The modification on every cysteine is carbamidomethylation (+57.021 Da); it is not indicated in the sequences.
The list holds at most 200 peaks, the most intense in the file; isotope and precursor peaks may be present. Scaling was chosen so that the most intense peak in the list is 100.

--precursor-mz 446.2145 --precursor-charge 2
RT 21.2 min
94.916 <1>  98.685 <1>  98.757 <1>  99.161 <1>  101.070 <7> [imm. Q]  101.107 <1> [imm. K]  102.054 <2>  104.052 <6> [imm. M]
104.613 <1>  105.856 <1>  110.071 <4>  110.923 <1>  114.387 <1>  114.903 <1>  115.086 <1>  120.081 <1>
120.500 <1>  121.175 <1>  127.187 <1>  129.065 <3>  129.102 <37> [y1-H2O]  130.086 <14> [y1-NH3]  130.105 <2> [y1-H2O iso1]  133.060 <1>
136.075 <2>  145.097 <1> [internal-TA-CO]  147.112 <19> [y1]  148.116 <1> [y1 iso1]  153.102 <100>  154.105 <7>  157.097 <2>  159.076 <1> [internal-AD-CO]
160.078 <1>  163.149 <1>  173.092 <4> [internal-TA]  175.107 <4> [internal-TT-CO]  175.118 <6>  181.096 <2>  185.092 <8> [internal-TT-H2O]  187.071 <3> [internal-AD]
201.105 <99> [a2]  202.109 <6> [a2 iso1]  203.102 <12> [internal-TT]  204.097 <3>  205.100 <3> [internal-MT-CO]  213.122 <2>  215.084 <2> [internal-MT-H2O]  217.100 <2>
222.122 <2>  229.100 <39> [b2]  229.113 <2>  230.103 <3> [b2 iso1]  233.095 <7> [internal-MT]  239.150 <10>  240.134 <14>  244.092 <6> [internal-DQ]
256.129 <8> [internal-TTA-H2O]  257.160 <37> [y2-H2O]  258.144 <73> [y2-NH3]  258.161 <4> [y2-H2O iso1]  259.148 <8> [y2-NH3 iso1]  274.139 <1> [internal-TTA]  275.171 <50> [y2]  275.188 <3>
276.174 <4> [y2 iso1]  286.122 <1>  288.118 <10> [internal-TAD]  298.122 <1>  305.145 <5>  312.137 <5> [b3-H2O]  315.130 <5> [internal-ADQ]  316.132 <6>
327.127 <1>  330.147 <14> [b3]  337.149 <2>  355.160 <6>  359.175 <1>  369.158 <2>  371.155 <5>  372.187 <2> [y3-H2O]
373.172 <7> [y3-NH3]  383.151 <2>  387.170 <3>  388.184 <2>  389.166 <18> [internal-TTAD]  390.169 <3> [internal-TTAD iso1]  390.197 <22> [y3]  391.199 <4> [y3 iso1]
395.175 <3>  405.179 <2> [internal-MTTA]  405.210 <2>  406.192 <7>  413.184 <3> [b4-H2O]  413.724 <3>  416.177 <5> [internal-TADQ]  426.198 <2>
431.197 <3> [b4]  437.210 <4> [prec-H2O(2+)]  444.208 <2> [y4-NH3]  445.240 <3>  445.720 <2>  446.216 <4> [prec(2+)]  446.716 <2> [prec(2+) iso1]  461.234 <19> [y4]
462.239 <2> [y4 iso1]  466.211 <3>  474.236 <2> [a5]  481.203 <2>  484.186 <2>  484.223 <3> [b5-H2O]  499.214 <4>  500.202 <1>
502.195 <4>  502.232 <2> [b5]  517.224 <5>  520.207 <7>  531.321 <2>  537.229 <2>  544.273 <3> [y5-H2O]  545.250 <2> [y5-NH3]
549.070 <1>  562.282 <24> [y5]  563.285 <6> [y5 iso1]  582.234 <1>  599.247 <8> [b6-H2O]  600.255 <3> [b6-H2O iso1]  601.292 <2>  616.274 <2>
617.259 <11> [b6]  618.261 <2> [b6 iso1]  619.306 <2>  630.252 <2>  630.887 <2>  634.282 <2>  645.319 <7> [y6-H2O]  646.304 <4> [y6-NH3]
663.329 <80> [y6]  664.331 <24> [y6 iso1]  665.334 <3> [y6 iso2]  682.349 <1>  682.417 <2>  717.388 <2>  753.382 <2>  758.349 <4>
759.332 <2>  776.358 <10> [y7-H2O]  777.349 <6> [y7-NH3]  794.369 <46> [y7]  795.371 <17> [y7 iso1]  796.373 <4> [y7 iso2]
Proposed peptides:
- PMTTADQK	near certain
Elemental formula: C36H62N10O14S
Calculated monoisotopic mass: 890.4168 Da
Error: -2.6 ppm
Backbone bonds with an ion: 7 of 7
Species: Flavobacterium johnsoniae
Measured neutral mass: 890.414 Da
Order not fixed by the main ion series: none

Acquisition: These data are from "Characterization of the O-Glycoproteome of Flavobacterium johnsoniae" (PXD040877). Sample origin: Flavobacterium johnsoniae UW101. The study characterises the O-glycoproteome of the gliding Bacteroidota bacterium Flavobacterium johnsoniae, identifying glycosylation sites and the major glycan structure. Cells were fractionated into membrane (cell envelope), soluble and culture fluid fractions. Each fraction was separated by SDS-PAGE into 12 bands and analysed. Sample details: strain: UW101; extract: SDS-PAGE gel bands, trypsin digest. The peptides come from proteins digested with trypsin. The mass spectrometer was Orbitrap Fusion Lumos.